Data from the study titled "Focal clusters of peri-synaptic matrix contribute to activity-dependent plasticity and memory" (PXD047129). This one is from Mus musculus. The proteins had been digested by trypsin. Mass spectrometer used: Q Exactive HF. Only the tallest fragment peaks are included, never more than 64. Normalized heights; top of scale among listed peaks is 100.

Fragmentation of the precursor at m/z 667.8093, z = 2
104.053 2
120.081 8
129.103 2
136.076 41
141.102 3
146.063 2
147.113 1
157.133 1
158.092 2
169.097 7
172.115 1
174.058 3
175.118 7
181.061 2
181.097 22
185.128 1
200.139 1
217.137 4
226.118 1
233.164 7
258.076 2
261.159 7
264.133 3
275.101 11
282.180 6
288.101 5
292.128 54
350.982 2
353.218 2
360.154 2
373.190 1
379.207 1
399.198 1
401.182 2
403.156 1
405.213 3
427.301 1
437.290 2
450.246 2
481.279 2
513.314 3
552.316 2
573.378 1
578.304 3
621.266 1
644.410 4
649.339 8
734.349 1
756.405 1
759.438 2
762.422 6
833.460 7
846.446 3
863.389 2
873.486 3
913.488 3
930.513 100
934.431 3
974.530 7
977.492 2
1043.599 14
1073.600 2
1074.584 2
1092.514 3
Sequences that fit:
1. [+42.0106]-MNLAEIC[+57.0215]ENAK, probability 90%
Modifications: acetylation on the N-terminus and carbamidomethylation on C7 | Chemical formula: C54H91N15O20S2 | Monoisotopic mass: 1333.6006 Da | Precursor mass error: +2.6 ppm | Intensity explained: 6% | Cleavages seen: 7 of 10 | Protein match: Katanin p60 ATPase-containing subunit A-like 1 (Katnal1, Q8K0T4) | Neutral mass: 1333.604 Da | Order not fixed by the main ion series: C7-A10
Assigned peaks:
147.11	y1
621.27	y5
734.35	y6
863.39	y7
934.43	y8
174.06	b1
288.10	b2
401.18	b3
129.10	y1-H2O
200.14	y2-H2O
146.06	a1
373.19	a3
104.05	imm M
Likely interfering peptide: YQIPALAQAGFR, 2+, precursor 667.86. Ions: y1 175.12, b2 292.13, y3 379.21, b3 405.21, y4 450.25, y5 578.30, y6 649.34, y7 762.42, y8 833.46, y9 930.51, y10 1043.60